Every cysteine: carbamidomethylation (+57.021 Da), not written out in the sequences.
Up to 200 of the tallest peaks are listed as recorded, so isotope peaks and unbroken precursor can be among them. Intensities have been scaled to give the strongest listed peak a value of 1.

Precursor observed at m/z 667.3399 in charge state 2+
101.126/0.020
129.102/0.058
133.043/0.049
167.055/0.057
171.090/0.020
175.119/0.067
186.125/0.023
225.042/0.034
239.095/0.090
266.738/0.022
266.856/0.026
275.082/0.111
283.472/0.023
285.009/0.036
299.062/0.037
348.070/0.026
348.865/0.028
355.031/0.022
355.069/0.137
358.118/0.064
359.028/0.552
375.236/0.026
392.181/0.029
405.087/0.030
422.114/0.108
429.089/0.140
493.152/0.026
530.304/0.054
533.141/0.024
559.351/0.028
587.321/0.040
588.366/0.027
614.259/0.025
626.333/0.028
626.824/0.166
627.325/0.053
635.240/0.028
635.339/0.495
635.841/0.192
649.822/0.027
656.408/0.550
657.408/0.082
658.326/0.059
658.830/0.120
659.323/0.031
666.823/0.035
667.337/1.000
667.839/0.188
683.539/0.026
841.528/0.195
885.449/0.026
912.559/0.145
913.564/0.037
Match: CNM[Oxidation]AGKPAIVTR (confidence 0.99)
Mods: oxidation on M3
Molecular formula: C54H96N18O17S2
Monoisotopic mass: 1332.6642 Da
Mass error: +0.8 ppm
Bond coverage: 8 of 11
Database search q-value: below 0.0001
Measured neutral mass: 1332.665 Da
Residues whose order the peaks leave open: G5-K6, A8-I9, V10-T11
Ions assigned: 667.337 (p^2+), 656.408 (y6), 635.339 (p-CH4SO^2+), 841.528 (y8), 635.841 (p-CH4SO^2+ iso1), 667.839 (p^2+ iso1), 912.559 (y9), 658.830 (p-NH3^2+), 275.082 (b2), 422.114 (b3), 657.408 (y6 iso1), 175.119 (y1), 358.118 (b3-CH4SO), 658.326 (p-H2O^2+), 530.304 (y10^2+), 133.043 (a1), 587.321 (y11^2+), 913.564 (y9 iso1), 405.087 (b3-NH3), 559.351 (y5), 375.236 (y3), 493.152 (b4), 533.141 (b5-NH3), 186.125 (int GK)

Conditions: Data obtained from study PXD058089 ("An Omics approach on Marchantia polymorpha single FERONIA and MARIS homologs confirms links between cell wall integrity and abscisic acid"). The analysed material came from Marchantia polymorpha. The sample: run type: fraction series; material: thallus with rhizoids; pooled conditions: Tak-1, Tak-2, Mpfer-1, Mpmri-1; extract: strong cation exchange fractionation; fraction: SCX fraction 8. The proteins underwent trypsin digestion. Fragmentation was carried out by HCD, with Q Exactive Plus as the instrument.